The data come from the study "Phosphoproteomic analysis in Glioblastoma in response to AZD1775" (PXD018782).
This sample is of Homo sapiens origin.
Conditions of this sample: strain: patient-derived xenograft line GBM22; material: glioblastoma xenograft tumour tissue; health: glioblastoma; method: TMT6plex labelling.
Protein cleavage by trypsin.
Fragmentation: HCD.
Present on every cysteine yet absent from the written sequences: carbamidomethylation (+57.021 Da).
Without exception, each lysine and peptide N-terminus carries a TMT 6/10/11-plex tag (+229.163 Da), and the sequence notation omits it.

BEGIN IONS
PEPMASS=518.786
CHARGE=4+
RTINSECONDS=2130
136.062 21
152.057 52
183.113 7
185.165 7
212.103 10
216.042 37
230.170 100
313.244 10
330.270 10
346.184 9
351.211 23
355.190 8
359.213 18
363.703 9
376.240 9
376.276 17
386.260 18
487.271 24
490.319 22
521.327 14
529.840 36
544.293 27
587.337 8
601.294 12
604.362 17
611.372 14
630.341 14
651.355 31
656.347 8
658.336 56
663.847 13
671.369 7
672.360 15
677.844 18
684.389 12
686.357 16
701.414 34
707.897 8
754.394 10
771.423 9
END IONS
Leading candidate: EQGNIY(+79.97)KPNNK, probability 0.99
PTMs: phosphorylation on Y6
Chemical formula: C80[13C]12H150N20[15N]3O28P
Theoretical neutral mass: 2071.1072 Da
Backbone bonds with an ion: 10 of 10
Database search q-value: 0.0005
Source protein: Caveolin-1 (CAV1, Q03135)
Residues: 20-30
Protein's organism: Homo sapiens
Residues whose order the peaks leave open: none
Explained peaks: cleaved tag at 230.170; b4 at 658.336; imm Y(ph) at 216.042; y5^2+ at 529.840; y4 at 701.414; y6^2+ at 651.355; b3 at 544.293; b2 at 487.271; y4^2+ at 351.211; y2 at 490.319; b1 at 359.213; b7-NH3^2+ at 677.844; y1 at 376.276; y3 at 604.362; b7^2+ at 686.357; y5-NH3^2+ at 521.327; a4 at 630.341; int Y(+79.97)K at 601.294; y4-NH3 at 684.389; int PN at 212.103; b5-NH3 at 754.394; b5 at 771.423; y3-NH3 at 587.337; y7^2+ at 707.897